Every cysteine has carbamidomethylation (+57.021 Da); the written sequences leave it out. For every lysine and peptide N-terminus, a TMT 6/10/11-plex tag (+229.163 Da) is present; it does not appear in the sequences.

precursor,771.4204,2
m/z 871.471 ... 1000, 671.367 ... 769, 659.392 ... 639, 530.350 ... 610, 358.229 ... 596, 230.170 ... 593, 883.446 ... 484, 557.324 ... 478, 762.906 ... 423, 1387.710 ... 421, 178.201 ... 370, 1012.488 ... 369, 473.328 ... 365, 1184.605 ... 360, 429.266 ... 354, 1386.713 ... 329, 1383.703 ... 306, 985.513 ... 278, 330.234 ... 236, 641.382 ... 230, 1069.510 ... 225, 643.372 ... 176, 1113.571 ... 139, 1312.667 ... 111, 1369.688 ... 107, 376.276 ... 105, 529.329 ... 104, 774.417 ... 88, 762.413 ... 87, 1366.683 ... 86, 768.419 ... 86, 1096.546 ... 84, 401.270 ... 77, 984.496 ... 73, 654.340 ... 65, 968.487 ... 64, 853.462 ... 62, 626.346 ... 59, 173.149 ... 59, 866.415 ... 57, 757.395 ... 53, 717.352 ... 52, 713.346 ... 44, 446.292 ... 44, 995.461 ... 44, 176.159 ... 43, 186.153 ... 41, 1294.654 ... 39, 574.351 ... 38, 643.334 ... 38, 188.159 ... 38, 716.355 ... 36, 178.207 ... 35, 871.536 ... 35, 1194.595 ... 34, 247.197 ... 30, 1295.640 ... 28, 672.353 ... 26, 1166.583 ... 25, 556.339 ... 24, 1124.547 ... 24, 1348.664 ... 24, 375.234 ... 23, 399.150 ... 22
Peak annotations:
376.276  y1
473.328  y2
530.350  y3
659.392  y4
774.417  y5
871.471  y6
985.513  y7
1113.571  y8
1184.605  y9
358.229  b1
429.266  b2
557.324  b3
671.367  b4
768.419  b5
883.446  b6
1012.488  b7
1069.510  b8
641.382  y4-H2O
757.395  y5-NH3
853.462  y6-H2O
968.487  y7-NH3
1096.546  y8-NH3
654.340  b4-NH3
866.415  b6-NH3
995.461  b7-NH3
330.234  a1
401.270  a2
529.329  a3
643.372  a4
984.496  a7
762.413  precursor-H2O++
762.906  precursor-NH3++
399.150  internal-PDEG
230.170  intact tag
Suggested sequence: QAQNPDEGPK 99%
Calculated mass: 1540.8251 Da
Precursor mass error: +0.7 ppm
Backbone bonds with an ion: 9 of 9
Organism: Mus musculus
Observed mass: 1540.826 Da
Order not shown by the fragments: none

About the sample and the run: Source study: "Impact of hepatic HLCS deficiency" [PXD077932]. Sample source (organism): Mus musculus. Experimental condition: run type: fraction series; material: liver; genotype: Hlcs floxed; time: 24 h fasted; tmt mix: eGFP-injected control and iCre-injected Hlcs liver knockout; fraction: 24. Protease used: trypsin. The instrument was Orbitrap Fusion Lumos, and the fragmentation method was HCD.